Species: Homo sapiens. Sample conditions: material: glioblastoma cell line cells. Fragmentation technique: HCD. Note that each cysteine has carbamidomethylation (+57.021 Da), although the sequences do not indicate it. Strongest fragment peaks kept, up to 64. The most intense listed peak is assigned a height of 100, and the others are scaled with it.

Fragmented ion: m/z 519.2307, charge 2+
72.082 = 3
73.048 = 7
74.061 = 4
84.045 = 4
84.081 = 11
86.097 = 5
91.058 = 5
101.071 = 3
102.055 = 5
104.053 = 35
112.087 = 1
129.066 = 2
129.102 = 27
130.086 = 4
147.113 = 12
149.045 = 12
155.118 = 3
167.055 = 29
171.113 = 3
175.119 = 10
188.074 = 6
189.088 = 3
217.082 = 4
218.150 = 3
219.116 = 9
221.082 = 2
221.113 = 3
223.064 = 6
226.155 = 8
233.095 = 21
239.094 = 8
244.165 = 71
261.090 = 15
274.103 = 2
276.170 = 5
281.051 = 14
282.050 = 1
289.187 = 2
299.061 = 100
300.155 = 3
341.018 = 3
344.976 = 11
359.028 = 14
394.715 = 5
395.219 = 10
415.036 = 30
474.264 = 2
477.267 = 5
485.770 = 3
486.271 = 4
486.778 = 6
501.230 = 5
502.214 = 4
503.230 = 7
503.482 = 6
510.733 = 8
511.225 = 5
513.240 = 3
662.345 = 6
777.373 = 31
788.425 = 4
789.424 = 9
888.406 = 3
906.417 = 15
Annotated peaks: y1 (147.11) | y2 (218.15) | y3 (289.19) | y5 (477.27) | y7 (662.35) | y8 (777.37) | y9 (906.42) | b2 (261.09) | y1-H2O (129.10) | y1-NH3 (130.09) | y9-H2O (888.41) | a2 (233.10) | imm(T) (74.06) | imm(E-H2O) (84.05) | imm(K-NH3) (84.08) | imm(Q) (101.07) | imm(E) (102.06) | imm(M) (104.05)
Call: MEN(deam)GQSTAAK (99%)
PTMs: deamidation on N3 | Chemical formula: C40H68N12O18S | Calculated mass: 1036.4495 Da | Backbone bonds with an ion: 7 of 9 | Source protein: Poly(U)-binding-splicing factor PUF60 (PUF60, Q9UHX1) | Observed mass: 1036.447 Da